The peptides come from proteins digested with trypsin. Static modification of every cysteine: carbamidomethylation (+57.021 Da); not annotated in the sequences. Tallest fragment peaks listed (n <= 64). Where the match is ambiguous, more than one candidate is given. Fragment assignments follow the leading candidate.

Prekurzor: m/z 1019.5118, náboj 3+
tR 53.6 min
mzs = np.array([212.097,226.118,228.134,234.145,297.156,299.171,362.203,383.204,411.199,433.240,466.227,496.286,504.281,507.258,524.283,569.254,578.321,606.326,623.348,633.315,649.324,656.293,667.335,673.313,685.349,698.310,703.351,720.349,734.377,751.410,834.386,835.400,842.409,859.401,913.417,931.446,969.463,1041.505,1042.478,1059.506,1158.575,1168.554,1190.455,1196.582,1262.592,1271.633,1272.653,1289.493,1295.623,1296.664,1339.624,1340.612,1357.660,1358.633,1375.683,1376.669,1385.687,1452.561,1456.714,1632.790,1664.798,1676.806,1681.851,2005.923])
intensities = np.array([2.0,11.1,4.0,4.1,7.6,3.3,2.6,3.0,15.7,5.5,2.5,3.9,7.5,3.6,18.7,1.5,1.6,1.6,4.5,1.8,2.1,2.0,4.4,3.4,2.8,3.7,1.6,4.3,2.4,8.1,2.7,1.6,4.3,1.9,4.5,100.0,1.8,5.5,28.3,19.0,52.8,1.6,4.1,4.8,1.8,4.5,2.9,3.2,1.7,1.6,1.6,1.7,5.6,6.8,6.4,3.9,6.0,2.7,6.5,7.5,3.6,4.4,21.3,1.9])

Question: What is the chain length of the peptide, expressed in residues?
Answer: Its length is 30 residues.

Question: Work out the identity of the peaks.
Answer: y2 = 234.145, y3 = 362.203, y4 = 433.240, y5 = 504.281, y6 = 633.315, y7 = 720.349, y8 = 834.386, y9 = 931.446, y9++ = 466.227, y10 = 1059.506, y11 = 1158.575, y13 = 1385.687, y14 = 1456.714, y16 = 1681.851, b8 = 703.351, b13 = 1262.592, b14 = 1375.683, y10-H2O = 1041.505, y10-NH3 = 1042.478, y16-NH3 = 1664.798, y22-H2O++ = 1168.554, b8-H2O = 685.349, b14-H2O = 1357.660, b14-NH3 = 1358.633, internal-PQ = 226.118, internal-NI = 228.134, internal-PQA = 297.156, internal-ANI = 299.171, internal-PQAN = 411.199, internal-PQANI = 524.283, internal-PQANIV = 623.348

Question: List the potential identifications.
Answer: GLSTSASVSNTEQLPQANIVQPNSEAAQSK - 99%

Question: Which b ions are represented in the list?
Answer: b8, b13 and b14.